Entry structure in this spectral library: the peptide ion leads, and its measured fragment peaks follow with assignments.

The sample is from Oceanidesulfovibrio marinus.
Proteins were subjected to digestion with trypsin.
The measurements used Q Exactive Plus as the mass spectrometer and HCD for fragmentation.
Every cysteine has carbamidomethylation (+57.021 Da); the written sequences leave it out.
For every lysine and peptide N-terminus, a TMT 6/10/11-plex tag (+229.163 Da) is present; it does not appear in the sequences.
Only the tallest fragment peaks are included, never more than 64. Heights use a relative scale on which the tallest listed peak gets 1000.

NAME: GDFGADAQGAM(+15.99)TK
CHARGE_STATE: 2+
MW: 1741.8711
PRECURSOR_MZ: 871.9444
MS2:
175.119=15
230.170=85 "intact tag"
248.181=10
287.191=11 "b1"
376.275=57 "y1"
402.218=115 "b2"
460.296=15 "y2-NH3"
477.324=25 "y2"
479.272=12
521.292=17 "a3"
549.286=18 "b3"
560.360=19 "y3-CH4SO"
606.306=11 "b4"
624.357=10 "y3"
677.343=20 "b5"
688.417=23 "y5-CH4SO"
752.421=20 "y5"
792.372=132 "b6"
830.941=26
839.430=86
839.943=1000 "parent-CH4SO²⁺"
862.937=35 "parent-H2O²⁺"
887.514=55 "y7-CH4SO"
951.512=42 "y7"
991.468=22 "b8"
1048.486=10 "b9"
1119.527=16 "b10"
1130.597=11 "y10-CH4SO"
1277.670=21 "y11-CH4SO"
1341.672=14 "y11"
1521.751=34
1585.753=31
END
Assignment confidence: 99%

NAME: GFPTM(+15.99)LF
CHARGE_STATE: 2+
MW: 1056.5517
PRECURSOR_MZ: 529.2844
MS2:
120.081=490 "Imm-F"
136.075=58
148.042=48
156.138=558
159.091=134
166.086=342 "y1"
168.102=138
175.119=58
181.097=64
196.096=109
215.147=930
221.095=464
223.090=401
230.170=273 "intact tag"
233.131=137
239.106=81
248.180=56
249.087=60
251.139=347
255.145=64
259.180=81
261.126=57
279.170=289 "y2"
287.191=64 "b1"
301.671=52
307.678=556
325.138=135
326.139=198
335.198=89
340.143=79
343.131=534
349.196=77
355.148=47
356.149=93
373.159=64
374.160=105
376.275=590
381.195=307
390.201=84
391.741=67
406.264=116 "a2"
412.217=103
430.222=48
430.251=67
434.259=721 "b2"
457.297=46
473.327=88
488.277=49
491.302=377
497.282=137 "parent-CH4SO²⁺"
569.377=51
570.380=57
581.327=125
588.333=204
604.387=204
614.349=1000 "b4-H2O"
627.402=84
632.359=374 "b4"
661.405=81
680.397=59
687.401=155
715.395=248 "b5-CH4SO"
717.469=162
779.394=417 "b5"
END
Assignment confidence: 99%